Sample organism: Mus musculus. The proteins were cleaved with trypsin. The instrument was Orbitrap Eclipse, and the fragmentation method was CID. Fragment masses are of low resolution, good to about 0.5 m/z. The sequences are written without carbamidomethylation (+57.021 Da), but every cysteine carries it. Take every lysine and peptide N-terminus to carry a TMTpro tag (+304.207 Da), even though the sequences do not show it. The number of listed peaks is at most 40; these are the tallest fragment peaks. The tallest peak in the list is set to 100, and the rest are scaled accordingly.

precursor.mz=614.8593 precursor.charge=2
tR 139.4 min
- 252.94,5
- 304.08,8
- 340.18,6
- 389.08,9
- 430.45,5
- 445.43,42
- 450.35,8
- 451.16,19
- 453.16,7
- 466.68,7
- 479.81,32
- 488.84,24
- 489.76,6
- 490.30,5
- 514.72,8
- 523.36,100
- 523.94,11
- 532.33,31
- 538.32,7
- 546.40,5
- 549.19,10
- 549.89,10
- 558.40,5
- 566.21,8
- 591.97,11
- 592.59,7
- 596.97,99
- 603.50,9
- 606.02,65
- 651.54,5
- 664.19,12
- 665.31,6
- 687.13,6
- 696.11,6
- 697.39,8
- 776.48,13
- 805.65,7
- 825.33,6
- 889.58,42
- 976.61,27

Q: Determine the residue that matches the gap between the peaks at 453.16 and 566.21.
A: The peaks are 113.05 apart, matching leucine or isoleucine (L/I) with residue mass 113.08.

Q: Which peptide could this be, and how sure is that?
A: SLTGLLSSF (prob. 0.99)

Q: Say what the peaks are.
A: y3 340.18, y4 453.16, y5 566.21, precursor-H2O++ 606.02, b5 776.48, b6 889.58, b7 976.61

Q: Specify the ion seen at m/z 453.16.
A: The ion y4 accounts for m/z 453.16: the last 4 residues (LSSF), charge 1+.

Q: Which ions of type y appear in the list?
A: y3, y4 and y5.

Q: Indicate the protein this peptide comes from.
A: E3 ubiquitin-protein ligase UBR4 (Ubr4, A2AN08), residues 4237 to 4245.